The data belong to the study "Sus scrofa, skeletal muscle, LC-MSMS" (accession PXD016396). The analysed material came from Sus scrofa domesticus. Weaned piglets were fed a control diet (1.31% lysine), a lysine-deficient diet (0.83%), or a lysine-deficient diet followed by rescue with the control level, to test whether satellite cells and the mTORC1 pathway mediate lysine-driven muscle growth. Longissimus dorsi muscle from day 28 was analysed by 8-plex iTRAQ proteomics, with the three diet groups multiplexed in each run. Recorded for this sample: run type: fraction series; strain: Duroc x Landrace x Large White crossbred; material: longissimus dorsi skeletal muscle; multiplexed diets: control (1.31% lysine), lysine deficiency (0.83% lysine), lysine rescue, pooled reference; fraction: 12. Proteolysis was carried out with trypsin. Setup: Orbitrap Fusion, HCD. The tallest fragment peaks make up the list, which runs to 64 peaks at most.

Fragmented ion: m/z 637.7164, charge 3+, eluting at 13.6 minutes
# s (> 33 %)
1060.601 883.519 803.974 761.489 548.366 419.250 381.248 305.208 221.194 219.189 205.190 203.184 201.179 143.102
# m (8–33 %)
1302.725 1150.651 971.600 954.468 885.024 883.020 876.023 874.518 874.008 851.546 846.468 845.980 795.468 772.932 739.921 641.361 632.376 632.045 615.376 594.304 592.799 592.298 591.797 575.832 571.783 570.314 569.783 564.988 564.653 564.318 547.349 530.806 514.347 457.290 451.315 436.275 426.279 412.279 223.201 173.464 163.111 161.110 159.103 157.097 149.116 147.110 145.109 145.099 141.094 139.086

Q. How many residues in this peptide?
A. Number of residues: 9.

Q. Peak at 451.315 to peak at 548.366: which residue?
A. Between the peaks lies a gap of 97.051, matching proline (P), for which the residue mass is 97.053.

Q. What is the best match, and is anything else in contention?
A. {"[iTRAQ8plex]-NK[iTRAQ8plex]PSDGRPK[iTRAQ8plex]": "95%"}

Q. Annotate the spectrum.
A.
m/z 381.248: y4++
m/z 1060.601: y7
m/z 419.250: b1
m/z 548.366: y2
m/z 761.489: y4
m/z 305.208: cleaved tag
m/z 632.376: precursor-NH3+++ M+1
m/z 426.279: b2++
m/z 1150.651: b5
m/z 451.315: y1
m/z 632.045: precursor-NH3+++
m/z 530.806: y7++
m/z 575.832: b5++
m/z 851.546: b2